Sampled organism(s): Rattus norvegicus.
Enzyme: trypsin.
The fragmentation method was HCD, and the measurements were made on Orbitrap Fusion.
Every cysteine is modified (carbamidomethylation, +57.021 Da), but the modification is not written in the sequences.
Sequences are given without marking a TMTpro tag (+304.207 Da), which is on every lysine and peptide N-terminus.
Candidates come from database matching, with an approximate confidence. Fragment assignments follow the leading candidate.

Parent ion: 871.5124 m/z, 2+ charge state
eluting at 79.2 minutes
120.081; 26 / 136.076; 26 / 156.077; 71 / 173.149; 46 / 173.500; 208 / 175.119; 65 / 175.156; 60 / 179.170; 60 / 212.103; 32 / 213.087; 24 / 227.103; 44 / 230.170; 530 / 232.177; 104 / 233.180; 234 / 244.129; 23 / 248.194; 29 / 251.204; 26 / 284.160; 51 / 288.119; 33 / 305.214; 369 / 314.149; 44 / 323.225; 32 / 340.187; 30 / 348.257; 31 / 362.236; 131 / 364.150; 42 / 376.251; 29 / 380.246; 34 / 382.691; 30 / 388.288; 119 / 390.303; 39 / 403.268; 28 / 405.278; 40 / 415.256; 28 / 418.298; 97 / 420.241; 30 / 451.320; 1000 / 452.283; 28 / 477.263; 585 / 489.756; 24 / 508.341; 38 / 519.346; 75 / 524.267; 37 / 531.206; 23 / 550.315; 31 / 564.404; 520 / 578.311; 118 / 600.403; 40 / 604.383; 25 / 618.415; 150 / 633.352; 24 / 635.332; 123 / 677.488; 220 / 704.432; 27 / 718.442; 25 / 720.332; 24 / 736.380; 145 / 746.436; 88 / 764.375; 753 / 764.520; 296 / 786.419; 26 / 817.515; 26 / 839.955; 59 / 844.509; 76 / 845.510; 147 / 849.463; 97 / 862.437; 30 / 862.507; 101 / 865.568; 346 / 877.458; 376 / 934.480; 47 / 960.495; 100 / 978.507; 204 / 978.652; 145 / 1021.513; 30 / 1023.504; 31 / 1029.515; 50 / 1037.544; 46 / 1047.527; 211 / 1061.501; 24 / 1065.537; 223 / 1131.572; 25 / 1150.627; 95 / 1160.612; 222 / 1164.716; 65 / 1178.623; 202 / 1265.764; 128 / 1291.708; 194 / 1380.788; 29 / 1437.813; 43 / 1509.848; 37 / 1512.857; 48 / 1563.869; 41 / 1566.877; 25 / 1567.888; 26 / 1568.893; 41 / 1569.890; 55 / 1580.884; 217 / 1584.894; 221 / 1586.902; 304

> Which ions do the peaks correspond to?
TGE internal 288.119
tag ion 305.214
b1+ 362.236
ITSL internal 415.256
y1+ 451.320
b2+ 477.263
a3+ 550.315
y2+ 564.404
b3+ 578.311
b4+ 635.332
y3+ 677.488
a5+ 736.380
b5+ 764.375
y4+ 764.520
a6+ 849.463
precursor-H2O++ 862.507
y5+ 865.568
b6+ 877.458
b7-H2O+ 960.495
b7+ 978.507
y6+ 978.652
a8+ 1037.544
b8-H2O+ 1047.527
b8+ 1065.537
a9+ 1150.627
b9-H2O+ 1160.612
y8+ 1164.716
b9+ 1178.623
y9+ 1265.764
b10+ 1291.708
y10+ 1380.788

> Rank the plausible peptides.
GDTGEITSLLK, probability 0.99